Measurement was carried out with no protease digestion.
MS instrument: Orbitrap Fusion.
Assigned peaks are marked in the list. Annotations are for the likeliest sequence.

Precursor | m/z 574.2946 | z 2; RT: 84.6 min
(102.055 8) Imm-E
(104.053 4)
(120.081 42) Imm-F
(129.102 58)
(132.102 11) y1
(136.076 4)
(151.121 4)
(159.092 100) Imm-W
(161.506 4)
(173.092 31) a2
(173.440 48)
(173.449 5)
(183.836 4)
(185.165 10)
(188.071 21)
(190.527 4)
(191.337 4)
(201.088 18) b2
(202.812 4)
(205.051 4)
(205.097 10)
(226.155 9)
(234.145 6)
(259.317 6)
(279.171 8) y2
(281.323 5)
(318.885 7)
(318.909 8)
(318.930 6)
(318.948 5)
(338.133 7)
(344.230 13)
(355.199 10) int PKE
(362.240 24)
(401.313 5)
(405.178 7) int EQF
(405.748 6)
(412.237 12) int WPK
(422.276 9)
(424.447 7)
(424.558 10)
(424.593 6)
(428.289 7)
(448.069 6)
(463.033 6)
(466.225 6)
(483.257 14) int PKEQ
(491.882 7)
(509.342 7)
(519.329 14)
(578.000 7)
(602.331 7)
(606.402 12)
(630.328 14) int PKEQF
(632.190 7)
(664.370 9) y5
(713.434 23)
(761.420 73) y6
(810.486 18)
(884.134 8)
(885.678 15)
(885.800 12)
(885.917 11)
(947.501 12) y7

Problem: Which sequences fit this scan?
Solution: AEWPKEQFI (confidence 0.99)

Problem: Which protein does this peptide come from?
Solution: Epidermal growth factor receptor kinase substrate 8 (EPS8, Q12929), residues 418 to 426.

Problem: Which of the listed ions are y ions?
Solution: y1, y2, y5, y6 and y7.

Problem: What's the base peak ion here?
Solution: The ion Imm-W gives the peak at m/z 159.092; it corresponds to the immonium ion of tryptophan.